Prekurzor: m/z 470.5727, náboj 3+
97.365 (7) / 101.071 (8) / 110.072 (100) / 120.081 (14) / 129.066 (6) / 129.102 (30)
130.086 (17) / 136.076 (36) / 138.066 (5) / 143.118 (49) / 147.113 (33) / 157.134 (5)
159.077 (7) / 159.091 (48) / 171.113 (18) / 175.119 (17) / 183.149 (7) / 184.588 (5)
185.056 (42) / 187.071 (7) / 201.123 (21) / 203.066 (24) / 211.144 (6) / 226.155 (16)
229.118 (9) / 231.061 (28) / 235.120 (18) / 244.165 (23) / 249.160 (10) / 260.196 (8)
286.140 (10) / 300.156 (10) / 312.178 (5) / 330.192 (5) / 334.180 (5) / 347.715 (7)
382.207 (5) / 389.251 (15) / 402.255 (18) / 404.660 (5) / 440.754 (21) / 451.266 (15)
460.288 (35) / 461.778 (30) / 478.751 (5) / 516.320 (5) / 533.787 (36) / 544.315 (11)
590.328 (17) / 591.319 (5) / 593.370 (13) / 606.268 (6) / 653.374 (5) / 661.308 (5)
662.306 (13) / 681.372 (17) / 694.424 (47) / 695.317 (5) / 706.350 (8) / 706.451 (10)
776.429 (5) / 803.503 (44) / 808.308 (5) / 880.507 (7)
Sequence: DDLGEWPKPGAPK [99%]
Modified residues: none | Chemical formula: C64H96N16O20 | Calculated monoisotopic mass: 1408.6987 Da | Mass error: -1.7 ppm | Matched intensity: 36% | Backbone bonds with an ion: 6 of 12 | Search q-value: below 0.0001
Marked peaks: 147.113 (y1), 244.165 (y2), 694.424 (y7), 347.715 (y7 2+), 880.507 (y8), 440.754 (y8 2+), 533.787 (y10 2+), 590.328 (y11 2+), 231.061 (b2), 129.102 (y1-H2O), 130.086 (y1-NH3), 226.155 (y2-H2O), 203.066 (a2), 286.140 (DLG internal), 300.156 (LGE internal), 451.266 (PKPGA internal), 159.091 (W immonium)
Probable second peptide in the scan: HPLYGLIK [z=2] - 235.120 (b2), 260.196 (y2), 593.370 (y5), 681.372 (b6), 706.451 (y6), 803.503 (y7)

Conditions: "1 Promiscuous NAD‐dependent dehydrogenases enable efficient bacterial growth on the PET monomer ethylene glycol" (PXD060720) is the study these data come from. Origin (species): Paracoccus denitrificans SD1. Experimental condition: material: cells. The proteins had been digested by trypsin. Fragmentation: HCD; instrument: Orbitrap Exploris 480.